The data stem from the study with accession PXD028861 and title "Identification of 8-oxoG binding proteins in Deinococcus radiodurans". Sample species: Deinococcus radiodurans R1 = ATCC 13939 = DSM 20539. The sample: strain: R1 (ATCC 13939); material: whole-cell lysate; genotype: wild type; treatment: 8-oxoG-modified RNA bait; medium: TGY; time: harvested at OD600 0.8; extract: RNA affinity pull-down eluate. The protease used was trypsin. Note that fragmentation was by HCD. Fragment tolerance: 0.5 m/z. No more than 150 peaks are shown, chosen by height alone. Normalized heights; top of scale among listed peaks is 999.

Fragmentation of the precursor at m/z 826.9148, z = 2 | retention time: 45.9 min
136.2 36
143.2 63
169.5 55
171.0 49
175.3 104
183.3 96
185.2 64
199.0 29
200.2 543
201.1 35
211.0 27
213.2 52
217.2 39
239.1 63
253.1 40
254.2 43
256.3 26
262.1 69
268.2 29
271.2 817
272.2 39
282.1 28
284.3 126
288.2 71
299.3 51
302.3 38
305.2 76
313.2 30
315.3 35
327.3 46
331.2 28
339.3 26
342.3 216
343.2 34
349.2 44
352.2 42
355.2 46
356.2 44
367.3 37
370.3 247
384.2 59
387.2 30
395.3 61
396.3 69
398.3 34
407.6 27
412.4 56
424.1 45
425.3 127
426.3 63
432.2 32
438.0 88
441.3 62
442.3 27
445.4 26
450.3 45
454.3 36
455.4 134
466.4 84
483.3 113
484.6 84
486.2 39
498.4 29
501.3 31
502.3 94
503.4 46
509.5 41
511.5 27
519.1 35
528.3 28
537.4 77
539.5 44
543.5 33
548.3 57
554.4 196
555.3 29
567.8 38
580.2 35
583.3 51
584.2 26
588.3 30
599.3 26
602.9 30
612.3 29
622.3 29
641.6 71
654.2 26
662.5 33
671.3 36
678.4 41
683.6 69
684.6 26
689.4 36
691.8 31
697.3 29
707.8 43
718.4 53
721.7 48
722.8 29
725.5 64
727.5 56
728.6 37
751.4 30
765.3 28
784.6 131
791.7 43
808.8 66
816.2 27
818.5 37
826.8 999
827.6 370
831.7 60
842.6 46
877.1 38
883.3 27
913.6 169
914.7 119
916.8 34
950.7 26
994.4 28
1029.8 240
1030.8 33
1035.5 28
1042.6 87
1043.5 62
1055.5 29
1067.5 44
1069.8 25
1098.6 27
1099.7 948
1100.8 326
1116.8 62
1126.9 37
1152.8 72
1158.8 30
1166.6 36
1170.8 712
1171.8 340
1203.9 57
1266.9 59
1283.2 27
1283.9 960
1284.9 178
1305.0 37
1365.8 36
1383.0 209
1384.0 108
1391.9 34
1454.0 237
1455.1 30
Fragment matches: 175.3 [y1], 183.3 [b2-NH3], 200.2 [b2], 254.2 [b3-NH3], 271.2 [b3], 288.2 [y2], 342.3 [a4], 370.3 [b4], 425.3 [y3], 455.4 [a5], 466.4 [b5-NH3], 483.3 [b5], 554.4 [y4 or b6], 784.6 [y6], 913.6 [y7], 914.7 [y7 iso1], 1042.6 [y8], 1043.5 [y8 iso1], 1099.7 [y9 or b11], 1170.8 [y10], 1171.8 [y10 iso1], 1283.9 [y11], 1284.9 [y11 iso1], 1383.0 [y12], 1384.0 [y12 iso1], 1454.0 [y13], 1455.1 [y13 iso1]
ID: AQAVLAGEETEEHLR (firm, 99%)
Explained intensity: 50%
Bonds covered: 10 of 14
Protein: Phosphosugar isomerase (DR_1852, Q9RTB3)
Observed mass: 1651.815 Da